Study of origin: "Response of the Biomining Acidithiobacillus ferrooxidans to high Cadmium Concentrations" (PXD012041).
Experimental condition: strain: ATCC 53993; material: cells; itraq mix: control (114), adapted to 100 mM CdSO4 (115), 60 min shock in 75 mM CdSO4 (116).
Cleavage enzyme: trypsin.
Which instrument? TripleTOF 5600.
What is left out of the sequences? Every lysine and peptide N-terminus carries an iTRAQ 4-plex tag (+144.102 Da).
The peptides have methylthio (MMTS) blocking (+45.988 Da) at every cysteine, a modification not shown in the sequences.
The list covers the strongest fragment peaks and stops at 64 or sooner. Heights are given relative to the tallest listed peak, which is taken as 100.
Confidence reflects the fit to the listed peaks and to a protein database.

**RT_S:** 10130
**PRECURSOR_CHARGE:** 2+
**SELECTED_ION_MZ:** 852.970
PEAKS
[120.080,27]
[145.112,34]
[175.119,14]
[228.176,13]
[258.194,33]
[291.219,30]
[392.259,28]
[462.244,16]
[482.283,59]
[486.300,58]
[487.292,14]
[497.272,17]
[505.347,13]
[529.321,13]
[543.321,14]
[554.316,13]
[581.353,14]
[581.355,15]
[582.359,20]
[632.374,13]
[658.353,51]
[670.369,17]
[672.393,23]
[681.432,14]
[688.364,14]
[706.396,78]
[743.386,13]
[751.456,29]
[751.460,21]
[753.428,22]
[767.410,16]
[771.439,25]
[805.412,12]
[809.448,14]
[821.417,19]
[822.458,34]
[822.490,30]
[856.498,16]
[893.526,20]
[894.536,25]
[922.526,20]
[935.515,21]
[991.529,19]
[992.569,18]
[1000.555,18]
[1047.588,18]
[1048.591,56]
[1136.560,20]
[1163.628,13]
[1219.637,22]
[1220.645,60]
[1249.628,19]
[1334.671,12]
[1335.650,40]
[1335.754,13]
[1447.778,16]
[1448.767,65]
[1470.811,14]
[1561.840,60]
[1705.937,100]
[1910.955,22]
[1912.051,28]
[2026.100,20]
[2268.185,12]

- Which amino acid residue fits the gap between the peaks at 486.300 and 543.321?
  The difference is 57.021, which corresponds to glycine (G), residue mass 57.021.

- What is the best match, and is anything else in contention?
  LLDGDLIDLSSMIR (confidence 0.99)

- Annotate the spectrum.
  175.119 -> y1; 258.194 -> b1; 486.300 -> b3; 543.321 -> b4; 658.353 -> b5; 706.396 -> y6; 753.428 -> b6-H2O; 771.439 -> b6; 821.417 -> y7; 1047.588 -> y9; 1219.637 -> y11; 1334.671 -> y12

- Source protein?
  GDP-mannose 4,6-dehydratase (gmd, A0A2W1KM14), residues 55 to 68.

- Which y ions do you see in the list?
  y1, y6, y7, y9, y11 and y12.